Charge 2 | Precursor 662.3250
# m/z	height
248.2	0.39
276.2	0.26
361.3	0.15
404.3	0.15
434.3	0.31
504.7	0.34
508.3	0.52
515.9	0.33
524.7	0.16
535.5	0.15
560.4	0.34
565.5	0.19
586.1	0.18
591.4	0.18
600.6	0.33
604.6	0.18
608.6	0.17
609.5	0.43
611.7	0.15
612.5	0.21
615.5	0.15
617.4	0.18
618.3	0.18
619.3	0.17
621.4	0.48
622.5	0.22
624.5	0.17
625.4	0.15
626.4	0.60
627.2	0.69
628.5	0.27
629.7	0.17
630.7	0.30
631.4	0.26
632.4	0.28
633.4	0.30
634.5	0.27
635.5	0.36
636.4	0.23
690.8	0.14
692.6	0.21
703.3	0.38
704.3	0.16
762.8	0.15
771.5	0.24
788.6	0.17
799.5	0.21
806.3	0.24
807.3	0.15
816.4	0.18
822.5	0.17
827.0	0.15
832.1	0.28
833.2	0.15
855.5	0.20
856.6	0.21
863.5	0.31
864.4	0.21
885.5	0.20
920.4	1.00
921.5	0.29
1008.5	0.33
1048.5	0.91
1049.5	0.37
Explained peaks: y3 (361.3); y4 (508.3); y5 (621.4); y7 (806.3); y8 (863.5); y9 (920.4); y10 (1048.5); y11++ (560.4); b2 (276.2); b3 (404.3); b6 (632.4); b7 (703.3); b8 (816.4); a2 (248.2); y5 isotope (622.5); b7 isotope (704.3); y7 isotope (807.3); y8 isotope (864.4); y9 isotope (921.5); y10 isotope (1049.5)
Proposed peptide: [+57.0215]-FAQGGNALFEGR - 80%
Neutral mass: 1322.635 Da

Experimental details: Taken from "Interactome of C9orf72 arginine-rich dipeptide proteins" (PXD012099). The material is from Drosophila melanogaster. Recorded for this sample: material: brain (adult neurons); genotype: elavGS-driven polyPR (90-100 repeats) with GSTAP tag; treatment: bait: polyPR; extract: tandem affinity purification (GSTAP). Proteolysis: trypsin. Acquisition: CID on LTQ Orbitrap Velos. Fragment m/z values are accurate only to about 0.5.